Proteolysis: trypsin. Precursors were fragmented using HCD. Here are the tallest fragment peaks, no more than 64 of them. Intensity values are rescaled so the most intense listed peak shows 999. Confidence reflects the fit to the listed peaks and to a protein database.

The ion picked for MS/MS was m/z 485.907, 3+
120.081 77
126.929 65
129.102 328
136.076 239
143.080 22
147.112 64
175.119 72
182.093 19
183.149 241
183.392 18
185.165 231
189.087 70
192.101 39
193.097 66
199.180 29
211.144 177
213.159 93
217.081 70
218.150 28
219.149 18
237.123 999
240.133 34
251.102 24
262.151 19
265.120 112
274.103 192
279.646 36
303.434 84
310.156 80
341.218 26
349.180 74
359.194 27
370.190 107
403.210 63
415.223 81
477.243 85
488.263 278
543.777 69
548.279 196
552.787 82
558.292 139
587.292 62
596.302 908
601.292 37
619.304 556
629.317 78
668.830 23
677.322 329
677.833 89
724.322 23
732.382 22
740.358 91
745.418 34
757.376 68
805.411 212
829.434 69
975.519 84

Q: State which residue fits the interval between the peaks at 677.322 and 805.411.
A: With a residue mass of 128.095, lysine (K) matches the gap of 128.089.

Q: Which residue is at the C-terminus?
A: Arginine, R.

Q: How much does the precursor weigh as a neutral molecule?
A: Taking the proton mass 1.00728 off the m/z and then multiplying by 3 gives 1454.699 Da.

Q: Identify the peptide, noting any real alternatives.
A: {"TYSEGLKEAQSSR": 0.99}

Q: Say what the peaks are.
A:
237.123 a2
596.302 y11^2
677.322 y6
488.263 y9^2
136.076 immonium Y
805.411 y7
548.279 y5
274.103 int SEG
265.120 b2
677.833 y12^2
477.243 y4
975.519 y9
552.787 y10^2
349.180 y3
175.119 y1
189.087 int SE-CO
217.081 int SE
543.777 y10-H2O^2
403.210 y7^2
587.292 y11-H2O^2
251.102 int YS
668.830 y12-H2O^2
262.151 y2